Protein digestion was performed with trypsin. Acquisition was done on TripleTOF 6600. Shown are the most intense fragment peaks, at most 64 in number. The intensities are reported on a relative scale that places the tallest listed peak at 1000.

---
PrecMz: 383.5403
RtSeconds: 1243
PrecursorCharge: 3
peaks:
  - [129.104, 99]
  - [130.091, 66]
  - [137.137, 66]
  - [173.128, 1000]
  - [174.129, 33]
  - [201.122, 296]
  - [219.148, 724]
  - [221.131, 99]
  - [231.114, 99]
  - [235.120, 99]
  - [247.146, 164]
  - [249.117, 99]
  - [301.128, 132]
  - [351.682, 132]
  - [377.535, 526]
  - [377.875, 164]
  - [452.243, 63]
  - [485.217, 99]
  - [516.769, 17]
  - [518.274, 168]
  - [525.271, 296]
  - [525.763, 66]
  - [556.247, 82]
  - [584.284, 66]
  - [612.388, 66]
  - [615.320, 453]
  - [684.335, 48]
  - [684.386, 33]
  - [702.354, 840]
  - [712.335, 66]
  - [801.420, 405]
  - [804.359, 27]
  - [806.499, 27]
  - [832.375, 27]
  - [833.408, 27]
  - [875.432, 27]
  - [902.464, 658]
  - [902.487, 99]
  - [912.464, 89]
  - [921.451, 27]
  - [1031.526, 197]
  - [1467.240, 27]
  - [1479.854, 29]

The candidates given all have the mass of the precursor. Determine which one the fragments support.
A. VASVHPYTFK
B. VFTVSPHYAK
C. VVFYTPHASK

B

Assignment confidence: confident
Peak identities: 201.122 [y(2)-NH3], 219.148 [a(2)], 235.120 [int. PH], 247.146 [b(2)], 301.128 [int. HY], 351.682 [y(6)^2+], 377.535 [parent-H2O^3+], 516.769 [y(9)-NH3^2+], 518.274 [y(4)], 525.271 [y(9)^2+], 615.320 [y(5)], 684.335 [y(6)-H2O], 702.354 [y(6)], 801.420 [y(7)], 902.464 [y(8)], 1031.526 [y(9)-H2O]